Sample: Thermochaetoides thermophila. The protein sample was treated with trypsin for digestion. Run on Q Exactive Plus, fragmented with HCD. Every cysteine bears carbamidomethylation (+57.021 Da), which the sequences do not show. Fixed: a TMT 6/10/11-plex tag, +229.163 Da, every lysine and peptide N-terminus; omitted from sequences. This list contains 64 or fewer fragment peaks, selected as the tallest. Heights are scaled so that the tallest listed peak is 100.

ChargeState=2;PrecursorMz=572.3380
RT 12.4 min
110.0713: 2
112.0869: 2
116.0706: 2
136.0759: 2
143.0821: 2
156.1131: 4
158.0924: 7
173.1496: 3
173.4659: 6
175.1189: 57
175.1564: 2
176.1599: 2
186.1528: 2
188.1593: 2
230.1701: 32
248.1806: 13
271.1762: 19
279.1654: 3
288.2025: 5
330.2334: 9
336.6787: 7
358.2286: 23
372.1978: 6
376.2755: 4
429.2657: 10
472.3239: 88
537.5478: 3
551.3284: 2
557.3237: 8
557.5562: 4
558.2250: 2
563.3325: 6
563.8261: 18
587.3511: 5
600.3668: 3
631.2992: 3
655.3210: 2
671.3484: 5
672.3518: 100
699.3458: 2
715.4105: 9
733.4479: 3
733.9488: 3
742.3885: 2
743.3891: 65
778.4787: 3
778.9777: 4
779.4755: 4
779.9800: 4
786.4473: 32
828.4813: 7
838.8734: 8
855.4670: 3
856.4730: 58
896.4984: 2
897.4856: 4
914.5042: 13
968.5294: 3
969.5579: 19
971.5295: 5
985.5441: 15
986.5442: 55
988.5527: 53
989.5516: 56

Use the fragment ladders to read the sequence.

The precursor appears at m/z 572.3380 with charge 2+; its neutral mass is 1142.661 Da.

y ladder from the C-terminus, baseline water + proton = 19.018:
y1 175.1189: +156.1011 = R
y2 288.2025: +113.0836 = L/I
y4 472.3239: +184.1214 = possibly A + L/I (order not shown)
y5 587.3511: +115.0272 = D
y6 715.4105: +128.0594 = Q
y7 786.4473: +71.0368 = A
Remainder from the last y ion to MH+: 357.22 = Q with the terminal +229.16

b-ion series, N-terminus onward, starting at 1.007 (a proton):
b1 358.2286: +357.2213 = Q with the terminal +229.16
b2 429.2657: +71.0371 = A
b3 557.3237: +128.0580 = Q
b4 672.3518: +115.0281 = D
b5 743.3891: +71.0373 = A
b6 856.4730: +113.0839 = L/I
b7 969.5579: +113.0849 = L/I
What is left from the last b ion to MH+ less water: 156.10 = R

The sequence assigned to this spectrum is QAQDAIIR, and its computed mass is 1142.661 Da. These steps cannot tell L from I.

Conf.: 99%
Marked peaks: 672.35 -> b4+; 472.32 -> y4+; 743.39 -> b5+; 856.47 -> b6+; 175.12 -> y1+; 786.45 -> y7+; 230.17 -> tag ion; 358.23 -> b1+; 969.56 -> b7+; 271.18 -> y2-NH3+; 563.83 -> parent-NH3++; 429.27 -> b2+; 330.23 -> a1+; 715.41 -> y6+; 557.32 -> b3+; 828.48 -> a6+; 158.09 -> y1-NH3+; 563.33 -> parent-H2O++; 288.20 -> y2+; 587.35 -> y5+; 655.32 -> b4-NH3+; 112.09 -> imm(R-NH3)